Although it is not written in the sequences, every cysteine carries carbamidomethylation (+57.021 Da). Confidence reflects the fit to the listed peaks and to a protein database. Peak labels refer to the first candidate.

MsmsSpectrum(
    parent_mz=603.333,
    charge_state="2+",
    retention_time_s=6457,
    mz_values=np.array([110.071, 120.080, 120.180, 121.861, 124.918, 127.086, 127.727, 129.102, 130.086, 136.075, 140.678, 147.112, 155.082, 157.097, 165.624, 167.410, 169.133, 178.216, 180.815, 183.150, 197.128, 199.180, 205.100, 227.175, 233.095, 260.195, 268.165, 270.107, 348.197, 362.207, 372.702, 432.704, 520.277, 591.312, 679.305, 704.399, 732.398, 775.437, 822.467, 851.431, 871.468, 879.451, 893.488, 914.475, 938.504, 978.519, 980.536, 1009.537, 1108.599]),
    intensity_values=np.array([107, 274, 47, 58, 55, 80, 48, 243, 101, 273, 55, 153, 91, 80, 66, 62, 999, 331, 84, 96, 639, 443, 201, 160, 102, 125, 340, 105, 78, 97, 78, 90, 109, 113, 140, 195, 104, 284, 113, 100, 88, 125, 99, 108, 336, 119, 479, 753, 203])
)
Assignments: 147.112 y1+, 260.195 y2+, 520.277 y4+, 591.312 y5+, 704.399 y6+, 775.437 y7+, 938.504 y8+, 1009.537 y9+, 1108.599 y10+, 197.128 b2+, 268.165 b3+, 129.102 y1-H2O+, 130.086 y1-NH3+, 169.133 a2+, 136.075 imm Y
Potential peptides:
* PVAYALAEMLK | firm
Molecular formula: C56H92N12O15S | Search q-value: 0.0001 | Source protein: Tropomodulin-1 (TMOD1, P28289) | Residues: 239-249 | Protein's organism: Homo sapiens | Cleavage: one end was not made by the enzyme | Residues whose order the peaks leave open: E8-M9

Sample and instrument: Sample origin: Homo sapiens. Recorded for this sample: material: retinal pigment epithelium, organelle-enriched fraction; clinical group: no AMD (Minnesota Grading System stage 1). Proteins were digested with trypsin. Measured on Orbitrap Fusion Lumos.